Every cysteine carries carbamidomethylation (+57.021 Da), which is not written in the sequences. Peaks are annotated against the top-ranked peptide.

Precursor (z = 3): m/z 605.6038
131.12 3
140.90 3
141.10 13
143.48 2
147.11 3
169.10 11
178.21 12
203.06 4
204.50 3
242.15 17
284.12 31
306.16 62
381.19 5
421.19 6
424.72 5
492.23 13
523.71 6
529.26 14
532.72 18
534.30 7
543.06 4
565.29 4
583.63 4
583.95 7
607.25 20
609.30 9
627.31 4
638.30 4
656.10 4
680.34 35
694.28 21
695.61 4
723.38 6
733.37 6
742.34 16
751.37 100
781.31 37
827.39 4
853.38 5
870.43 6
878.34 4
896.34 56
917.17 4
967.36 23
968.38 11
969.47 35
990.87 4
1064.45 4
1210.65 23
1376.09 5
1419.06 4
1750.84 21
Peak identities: 306.16 -> y2, 421.19 -> y3, 492.23 -> y4, 607.25 -> y5, 694.28 -> y6, 781.31 -> y7, 896.34 -> y8, 532.72 -> y10++, 381.19 -> b4, 609.30 -> b6, 680.34 -> b7, 751.37 -> b8, 424.72 -> b9++, 878.34 -> y8-H2O, 523.71 -> y10-H2O++, 733.37 -> b8-H2O, 723.38 -> a8, 141.10 -> int AP-CO, 169.10 -> int AP, 203.06 -> int DS, 284.12 -> int PAD
Shortlist:
- GSVHLDAAPADSSDADMR 99%
Modified residues: none
Theoretical neutral mass: 1813.7901 Da
Matched intensity: 64%
Cleavages seen: 12 of 17
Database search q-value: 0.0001
Protein match: Protein hook (LOC113496462, A0A7E5VTM7)
Taxon: Trichoplusia ni
Observed mass: 1813.790 Da
Order not fixed by the main ion series: G1-H4, L5-D6, M17-R18

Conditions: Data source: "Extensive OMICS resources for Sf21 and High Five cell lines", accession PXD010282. The study's record names Spodoptera frugiperda and Trichoplusia ni. Recorded for this sample: strain: High Five; material: cells; extract: tryptic peptides, high pH reversed-phase prefractionated; method: MaxQuant Andromeda peak list, HCD FTMS. Proteins were cut into peptides with trypsin. Peaks come from MaxQuant's processed lists, in which most multiply charged fragments are given as 1+.